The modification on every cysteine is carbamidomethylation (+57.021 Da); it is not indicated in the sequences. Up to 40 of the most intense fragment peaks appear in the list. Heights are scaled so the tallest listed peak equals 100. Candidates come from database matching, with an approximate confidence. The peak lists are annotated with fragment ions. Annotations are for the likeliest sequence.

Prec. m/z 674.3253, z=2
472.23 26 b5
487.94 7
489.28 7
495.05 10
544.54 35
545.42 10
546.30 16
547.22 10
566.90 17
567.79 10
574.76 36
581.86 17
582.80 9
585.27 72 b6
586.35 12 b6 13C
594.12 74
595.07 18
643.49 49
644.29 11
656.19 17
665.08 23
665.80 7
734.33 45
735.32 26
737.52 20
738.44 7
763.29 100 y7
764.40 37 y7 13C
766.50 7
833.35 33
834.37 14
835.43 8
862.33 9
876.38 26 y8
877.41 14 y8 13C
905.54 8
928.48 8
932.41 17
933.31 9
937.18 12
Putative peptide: DGADLLPSDPYGK
Est. probability: 90%
Calculated monoisotopic mass: 1346.6354 Da
Precursor error: +0.5 ppm
Cleavages seen: 2 of 12
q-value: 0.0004
Protein match: glutathione transferase (KP509_14G073400, A0A8T2TD60)
Taxon: Ceratopteris richardii

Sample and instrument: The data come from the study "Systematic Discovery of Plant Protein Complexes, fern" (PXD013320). Taxon: Ceratopteris richardii. Digestion enzyme: trypsin. The spectra were recorded on Orbitrap Fusion. Expect fragment mass errors of up to 0.5 m/z.